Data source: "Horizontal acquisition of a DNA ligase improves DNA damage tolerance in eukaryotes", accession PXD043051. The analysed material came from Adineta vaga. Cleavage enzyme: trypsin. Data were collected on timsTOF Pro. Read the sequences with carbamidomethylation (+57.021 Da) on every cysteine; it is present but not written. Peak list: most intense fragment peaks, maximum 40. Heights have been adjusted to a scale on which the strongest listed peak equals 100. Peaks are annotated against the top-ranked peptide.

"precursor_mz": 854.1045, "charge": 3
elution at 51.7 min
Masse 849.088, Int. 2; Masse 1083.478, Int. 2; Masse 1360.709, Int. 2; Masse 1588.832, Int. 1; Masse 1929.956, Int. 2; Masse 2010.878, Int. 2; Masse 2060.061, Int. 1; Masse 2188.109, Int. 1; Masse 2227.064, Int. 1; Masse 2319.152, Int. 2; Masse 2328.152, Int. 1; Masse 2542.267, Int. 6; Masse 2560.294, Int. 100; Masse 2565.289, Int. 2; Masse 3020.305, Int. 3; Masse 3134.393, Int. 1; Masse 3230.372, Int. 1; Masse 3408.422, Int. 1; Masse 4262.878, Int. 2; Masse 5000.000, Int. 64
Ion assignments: 1083.48 = b9-H2O, 1360.71 = y12, 1588.83 = y14, 2060.06 = y18, 2560.29 = p
Leading candidate: NKEEKDLDEVLQTHTVFSNVSK 0.30; else NKEEKDIDEVLQTHTVFSNVSK 0.30
Mass alone cannot separate the I and L versions.
Measured neutral mass: 2559.292 Da